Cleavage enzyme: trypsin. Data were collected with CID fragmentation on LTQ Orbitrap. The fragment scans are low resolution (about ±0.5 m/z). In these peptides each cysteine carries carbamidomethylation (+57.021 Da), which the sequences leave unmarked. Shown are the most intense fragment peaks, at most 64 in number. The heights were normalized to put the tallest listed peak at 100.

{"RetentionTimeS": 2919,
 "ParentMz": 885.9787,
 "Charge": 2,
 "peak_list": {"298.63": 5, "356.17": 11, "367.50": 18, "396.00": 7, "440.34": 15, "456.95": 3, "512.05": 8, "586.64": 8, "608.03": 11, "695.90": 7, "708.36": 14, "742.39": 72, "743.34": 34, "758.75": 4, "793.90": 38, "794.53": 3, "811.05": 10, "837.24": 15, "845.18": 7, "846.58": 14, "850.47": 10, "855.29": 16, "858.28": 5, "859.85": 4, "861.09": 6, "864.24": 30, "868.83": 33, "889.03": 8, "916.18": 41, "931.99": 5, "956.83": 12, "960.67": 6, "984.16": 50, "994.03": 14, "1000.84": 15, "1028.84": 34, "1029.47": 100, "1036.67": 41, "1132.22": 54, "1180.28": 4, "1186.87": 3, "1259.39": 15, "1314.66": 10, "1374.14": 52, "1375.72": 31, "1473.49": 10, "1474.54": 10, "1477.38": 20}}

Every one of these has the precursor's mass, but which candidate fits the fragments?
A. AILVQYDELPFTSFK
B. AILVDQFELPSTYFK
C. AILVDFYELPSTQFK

B: AILVDQFELPSTYFK.

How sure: good
Labelled peaks:
- b9, 1029.47
- y6, 742.39
- y8, 984.16
- b8, 916.18
- y13++, 793.90
- y6 13C, 743.34
- b13, 1477.38
- y7, 855.29
- y10, 1259.39
- y7-H2O, 837.24
- y12 13C, 1474.54
- b12, 1314.66
- y12, 1473.49
- y14++, 850.47
- b5, 512.05
- y3, 456.95